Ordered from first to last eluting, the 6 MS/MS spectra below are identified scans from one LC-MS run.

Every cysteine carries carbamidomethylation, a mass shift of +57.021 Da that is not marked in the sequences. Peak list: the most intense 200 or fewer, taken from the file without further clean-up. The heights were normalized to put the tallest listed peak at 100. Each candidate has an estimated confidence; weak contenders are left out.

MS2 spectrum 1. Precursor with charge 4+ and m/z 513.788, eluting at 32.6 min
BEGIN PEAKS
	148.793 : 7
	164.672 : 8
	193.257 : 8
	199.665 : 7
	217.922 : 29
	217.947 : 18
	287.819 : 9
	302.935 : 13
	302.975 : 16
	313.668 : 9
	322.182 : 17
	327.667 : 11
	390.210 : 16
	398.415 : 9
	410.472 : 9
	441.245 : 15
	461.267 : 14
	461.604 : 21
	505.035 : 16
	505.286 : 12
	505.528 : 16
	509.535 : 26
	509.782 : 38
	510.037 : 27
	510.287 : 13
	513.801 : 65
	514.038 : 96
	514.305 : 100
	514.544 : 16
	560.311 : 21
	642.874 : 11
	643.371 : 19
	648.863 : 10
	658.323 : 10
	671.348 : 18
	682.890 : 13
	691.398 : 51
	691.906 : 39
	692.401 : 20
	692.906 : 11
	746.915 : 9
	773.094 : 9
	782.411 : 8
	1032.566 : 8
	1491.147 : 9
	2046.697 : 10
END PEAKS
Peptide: KREQEPTERPLKGIQSR - fairly confident
Modifications: none
Chemical formula: C86H150N30O28
Calculated mass: 2051.1236 Da
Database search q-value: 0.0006
Source protein: Death-inducer obliterator 1 (DIDO1, Q9BTC0)
Residues: 171-187
Neutral mass: 2051.123 Da
Peak annotations: 327.67 b5-NH3++, 390.21 y3, 461.27 y12+++, 461.60 y12+++ 13C, 509.54 parent-NH3++++, 509.78 parent-NH3++++ 13C, 510.04 parent-NH3++++ 13C2, 510.29 parent-NH3++++ 13C3, 560.31 y5, 642.87 y11++, 671.35 b5, 682.89 y12-NH3++, 691.40 y12++, 691.91 y12++ 13C, 692.40 y12++ 13C2, 692.91 y12++ 13C3, 746.92 b12++

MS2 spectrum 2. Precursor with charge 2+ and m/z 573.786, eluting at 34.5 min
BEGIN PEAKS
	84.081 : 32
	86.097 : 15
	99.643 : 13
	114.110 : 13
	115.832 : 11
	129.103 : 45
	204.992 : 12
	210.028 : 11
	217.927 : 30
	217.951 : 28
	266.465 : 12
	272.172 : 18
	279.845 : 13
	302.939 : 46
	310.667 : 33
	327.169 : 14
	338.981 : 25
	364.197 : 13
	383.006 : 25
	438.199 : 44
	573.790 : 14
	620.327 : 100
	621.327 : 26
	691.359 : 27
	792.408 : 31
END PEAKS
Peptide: [-17.0265]-QGSVTAPGGHPR - fairly confident
Modifications: cyclisation to pyroglutamate on the N-terminus
Chemical formula: C48H75N17O16
Calculated mass: 1145.5578 Da
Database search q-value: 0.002
Source protein: Protein PRRC2A (PRRC2A, P48634)
Residues: 1487-1498
Neutral mass: 1145.557 Da
Peak annotations: 272.17 y2, 310.67 y6++, 438.20 b10++, 620.33 y6, 621.33 y6 13C, 691.36 y7, 792.41 y8

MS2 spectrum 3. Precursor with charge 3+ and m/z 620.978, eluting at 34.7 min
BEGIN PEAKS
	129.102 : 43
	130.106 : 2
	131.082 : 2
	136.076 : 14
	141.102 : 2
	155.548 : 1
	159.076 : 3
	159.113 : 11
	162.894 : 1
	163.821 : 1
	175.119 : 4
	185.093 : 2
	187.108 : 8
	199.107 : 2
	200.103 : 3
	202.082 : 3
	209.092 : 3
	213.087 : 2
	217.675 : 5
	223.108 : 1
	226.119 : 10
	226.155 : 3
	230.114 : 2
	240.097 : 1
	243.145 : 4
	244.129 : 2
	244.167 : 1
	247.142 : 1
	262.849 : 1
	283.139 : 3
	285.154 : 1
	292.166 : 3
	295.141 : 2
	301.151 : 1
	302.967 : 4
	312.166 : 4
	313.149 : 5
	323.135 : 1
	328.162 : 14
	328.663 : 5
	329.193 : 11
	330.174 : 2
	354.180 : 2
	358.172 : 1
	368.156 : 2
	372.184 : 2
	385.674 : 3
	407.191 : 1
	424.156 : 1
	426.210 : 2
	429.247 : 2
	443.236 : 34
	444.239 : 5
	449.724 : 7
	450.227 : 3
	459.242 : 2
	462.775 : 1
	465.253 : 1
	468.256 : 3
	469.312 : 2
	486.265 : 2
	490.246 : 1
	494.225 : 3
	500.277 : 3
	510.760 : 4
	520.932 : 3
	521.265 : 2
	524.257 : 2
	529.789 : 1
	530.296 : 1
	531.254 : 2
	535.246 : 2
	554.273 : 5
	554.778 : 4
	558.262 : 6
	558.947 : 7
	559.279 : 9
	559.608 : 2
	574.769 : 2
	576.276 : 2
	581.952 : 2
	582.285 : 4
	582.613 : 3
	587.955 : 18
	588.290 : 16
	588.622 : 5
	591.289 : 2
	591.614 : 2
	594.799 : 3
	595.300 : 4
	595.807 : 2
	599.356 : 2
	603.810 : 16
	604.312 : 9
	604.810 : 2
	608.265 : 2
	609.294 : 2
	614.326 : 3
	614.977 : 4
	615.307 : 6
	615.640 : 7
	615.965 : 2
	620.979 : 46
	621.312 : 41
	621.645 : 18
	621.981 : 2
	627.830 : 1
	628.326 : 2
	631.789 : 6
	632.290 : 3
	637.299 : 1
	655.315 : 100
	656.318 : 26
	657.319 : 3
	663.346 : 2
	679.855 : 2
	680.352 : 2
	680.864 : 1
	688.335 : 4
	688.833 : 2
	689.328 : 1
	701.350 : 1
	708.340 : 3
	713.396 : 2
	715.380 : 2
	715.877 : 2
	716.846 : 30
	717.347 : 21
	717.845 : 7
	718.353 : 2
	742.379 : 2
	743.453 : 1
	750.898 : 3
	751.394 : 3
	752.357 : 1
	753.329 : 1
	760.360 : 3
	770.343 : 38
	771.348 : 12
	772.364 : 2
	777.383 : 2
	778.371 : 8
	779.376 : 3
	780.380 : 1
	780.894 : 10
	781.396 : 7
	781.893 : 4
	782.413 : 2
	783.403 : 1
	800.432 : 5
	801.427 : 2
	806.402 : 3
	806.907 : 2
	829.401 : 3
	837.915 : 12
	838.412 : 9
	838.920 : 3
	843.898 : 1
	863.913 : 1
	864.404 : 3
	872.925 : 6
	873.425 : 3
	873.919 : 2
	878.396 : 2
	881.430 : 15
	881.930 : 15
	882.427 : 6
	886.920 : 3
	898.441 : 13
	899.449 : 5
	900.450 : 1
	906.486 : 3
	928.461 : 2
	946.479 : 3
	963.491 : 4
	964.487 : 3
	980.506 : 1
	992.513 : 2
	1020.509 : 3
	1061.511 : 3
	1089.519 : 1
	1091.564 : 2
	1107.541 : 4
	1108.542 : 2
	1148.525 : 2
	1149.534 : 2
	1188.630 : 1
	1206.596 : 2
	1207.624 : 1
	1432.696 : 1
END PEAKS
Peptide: VSNKGLNSYKDPDNPGR - confident
Modifications: none
Chemical formula: C78H125N25O28
Calculated mass: 1859.9126 Da
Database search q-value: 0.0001
Source protein: Histone acetyltransferase KAT6A (KAT6A, Q92794)
Residues: 63-79
Neutral mass: 1859.912 Da
Peak annotations: 136.08 immonium Y, 159.11 a2, 175.12 y1, 185.09 int(DP-CO), 187.11 b2, 202.08 int(SN), 213.09 int(DP), 243.15 int(NK), 244.13 int(KD), 283.14 b3-H2O, 285.15 int(GLN), 292.17 int(YK), 301.15 b3, 312.17 y3-NH3, 328.16 y6++, 328.66 y6++ 13C, 329.19 y3, 385.67 y7++, 407.19 int(YKD), 426.21 y4-NH3, 429.25 b4, 443.24 y4, 444.24 y4 13C, 449.72 y8++, 450.23 y8++ 13C, 468.26 b5-H2O, 486.27 b5, 494.23 int(SYKD), 520.93 y14+++, 521.27 y14+++ 13C, 531.25 y9++, 558.26 y5, 558.95 y15+++, 559.28 y15+++ 13C, 559.61 y15+++ 13C2, 574.77 y10++, 587.96 y16+++, 588.29 y16+++ 13C, 588.62 y16+++ 13C2, 594.80 b11-H2O++, 595.30 b11-NH3++, 595.81 b11-NH3++ 13C, 599.36 b6, 603.81 b11++, 604.31 b11++ 13C, 604.81 b11++ 13C2, 614.98 parent-H2O+++, 615.31 parent-NH3+++, 615.64 parent-NH3+++ 13C, 620.98 parent+++, 621.31 parent+++ 13C, 621.65 parent+++ 13C2, 621.98 parent+++ 13C3, 631.79 y11++, 632.29 y11++ 13C, 637.30 y6-H2O, 655.32 y6, 656.32 y6 13C, 657.32 y6 13C2, 688.34 y12++, 688.83 y12++ 13C, 689.33 y12++ 13C2, 708.34 y13-NH3++, 713.40 b7, 716.85 y13++, 717.35 y13++ 13C, 717.85 y13++ 13C2, 770.34 y7, 771.35 y7 13C, 780.89 y14++, 781.40 y14++ 13C, 781.89 y14++ 13C2, 782.41 b8-H2O, 783.40 b8-NH3, 800.43 b8, 806.40 b15-H2O++, 806.91 b15-H2O++ 13C, 829.40 y15-NH3++, 837.92 y15++, 838.41 y15++ 13C, 838.92 y15++ 13C2, 843.90 b16++, 872.93 y16-NH3++, 873.43 y16-NH3++ 13C, 873.92 y16-NH3++ 13C2, 881.43 y16++, 881.93 y16++ 13C, 882.43 y16++ 13C2, 898.44 y8, 899.45 y8 13C, 900.45 y8 13C2, 963.49 b9, 964.49 b9 13C, 1061.51 y9, 1148.53 y10, 1149.53 y10 13C, 1432.70 y13

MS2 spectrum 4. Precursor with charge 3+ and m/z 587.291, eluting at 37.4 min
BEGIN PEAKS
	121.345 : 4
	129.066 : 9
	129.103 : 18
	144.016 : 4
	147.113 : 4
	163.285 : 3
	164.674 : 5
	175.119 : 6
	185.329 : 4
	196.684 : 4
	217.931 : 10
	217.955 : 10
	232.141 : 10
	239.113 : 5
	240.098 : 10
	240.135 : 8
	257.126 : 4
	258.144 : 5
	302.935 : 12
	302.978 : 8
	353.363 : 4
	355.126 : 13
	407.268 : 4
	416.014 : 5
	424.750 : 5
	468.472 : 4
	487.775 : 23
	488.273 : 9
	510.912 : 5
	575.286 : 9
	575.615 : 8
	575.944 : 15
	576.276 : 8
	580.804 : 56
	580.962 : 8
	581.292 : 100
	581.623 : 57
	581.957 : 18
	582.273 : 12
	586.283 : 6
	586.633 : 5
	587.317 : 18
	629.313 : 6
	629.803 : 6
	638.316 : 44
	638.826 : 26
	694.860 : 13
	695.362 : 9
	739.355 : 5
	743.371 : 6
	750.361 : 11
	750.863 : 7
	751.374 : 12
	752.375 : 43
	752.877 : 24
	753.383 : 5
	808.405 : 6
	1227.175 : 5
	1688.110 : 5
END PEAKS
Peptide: QQDLDGELRSEKEGR - confident
Modifications: none
Chemical formula: C70H118N24O29
Calculated mass: 1758.8497 Da
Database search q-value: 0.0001
Source protein: Cell division cycle 5-like protein (CDC5L, Q99459)
Residues: 244-258
Neutral mass: 1758.851 Da
Peak annotations: 175.12 y1, 232.14 y2, 239.11 b2-H2O, 240.10 b2-NH3, 240.14 int(EK-H2O), 257.13 b2, 258.14 int(EK), 355.13 b3-NH3, 487.78 y8++, 488.27 y8++ 13C, 580.80 y10++, 581.29 parent-H2O+++, 581.62 parent-H2O+++ 13C, 581.96 parent-H2O+++ 13C2, 629.31 y11-H2O++, 629.80 y11-NH3++, 638.32 y11++, 694.86 y12++, 695.36 y12++ 13C, 743.37 y13-H2O++, 752.38 y13++, 752.88 y13++ 13C, 753.38 y13++ 13C2

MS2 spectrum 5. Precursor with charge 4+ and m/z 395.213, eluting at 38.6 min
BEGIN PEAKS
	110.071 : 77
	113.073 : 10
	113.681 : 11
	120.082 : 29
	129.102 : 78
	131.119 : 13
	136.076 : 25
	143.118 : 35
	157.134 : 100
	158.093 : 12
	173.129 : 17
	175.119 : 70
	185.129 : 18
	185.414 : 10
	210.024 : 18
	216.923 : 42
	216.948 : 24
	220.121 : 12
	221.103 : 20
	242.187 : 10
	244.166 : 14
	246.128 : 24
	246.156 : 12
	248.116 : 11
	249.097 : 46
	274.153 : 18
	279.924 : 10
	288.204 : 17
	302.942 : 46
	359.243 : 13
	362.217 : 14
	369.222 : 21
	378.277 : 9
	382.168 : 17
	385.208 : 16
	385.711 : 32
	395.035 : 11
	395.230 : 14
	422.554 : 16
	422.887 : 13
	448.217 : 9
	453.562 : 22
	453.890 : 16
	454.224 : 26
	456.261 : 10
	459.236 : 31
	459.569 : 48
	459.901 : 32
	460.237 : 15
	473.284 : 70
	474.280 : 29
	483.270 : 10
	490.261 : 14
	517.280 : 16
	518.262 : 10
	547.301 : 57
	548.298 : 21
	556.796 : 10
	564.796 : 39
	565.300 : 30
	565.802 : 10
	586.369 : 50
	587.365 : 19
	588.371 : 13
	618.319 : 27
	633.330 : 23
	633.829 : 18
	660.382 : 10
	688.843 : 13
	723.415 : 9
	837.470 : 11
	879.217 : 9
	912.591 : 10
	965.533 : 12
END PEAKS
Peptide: ALQHYQNHLNIAR - confident
Modifications: none
Chemical formula: C69H108N24O19
Calculated mass: 1576.8223 Da
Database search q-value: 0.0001
Source protein: Tetratricopeptide repeat protein 28 (TTC28, Q96AY4)
Residues: 573-585
Neutral mass: 1576.823 Da
Peak annotations: 110.07 immonium H, 136.08 immonium Y, 157.13 a2, 158.09 y1-NH3, 175.12 y1, 185.13 b2, 246.16 y2, 359.24 y3, 362.22 y6++, 422.55 y10+++, 422.89 y10+++ 13C, 456.26 y4-NH3, 473.28 y4, 483.27 y8++, 564.80 y9++, 565.30 y9++ 13C, 565.80 y9++ 13C2, 586.37 y5, 633.33 y10++, 633.83 y10++ 13C, 688.84 y11-NH3++, 837.47 y7, 965.53 y8

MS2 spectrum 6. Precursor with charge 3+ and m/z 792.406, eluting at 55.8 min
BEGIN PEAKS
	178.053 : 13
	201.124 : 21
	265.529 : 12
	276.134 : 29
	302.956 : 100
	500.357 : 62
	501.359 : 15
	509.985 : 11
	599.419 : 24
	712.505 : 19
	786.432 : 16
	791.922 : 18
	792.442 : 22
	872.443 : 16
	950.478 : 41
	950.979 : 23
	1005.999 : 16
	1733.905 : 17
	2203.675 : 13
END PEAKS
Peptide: VTFQGVGDEEDEDEIIVPKKK - fairly confident
Modifications: none
Chemical formula: C104H167N25O38
Calculated mass: 2374.1904 Da
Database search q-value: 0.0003
Source protein: CD2 antigen cytoplasmic tail-binding protein 2 (CD2BP2, O95400)
Residues: 6-26
Neutral mass: 2374.196 Da
Peak annotations: 201.12 b2, 276.13 int(FQ), 500.36 y4, 501.36 y4 13C, 599.42 y5, 712.51 y6, 872.44 y15++, 950.48 y17++, 950.98 y17++ 13C, 1006.00 y18-NH3++

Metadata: The material is from Homo sapiens. Experimental condition: strain: HEK293; material: cells; extract: FLAG immunoprecipitation. Digest: trypsin. Spectra were acquired by HCD fragmentation; the instrument was Q Exactive HF.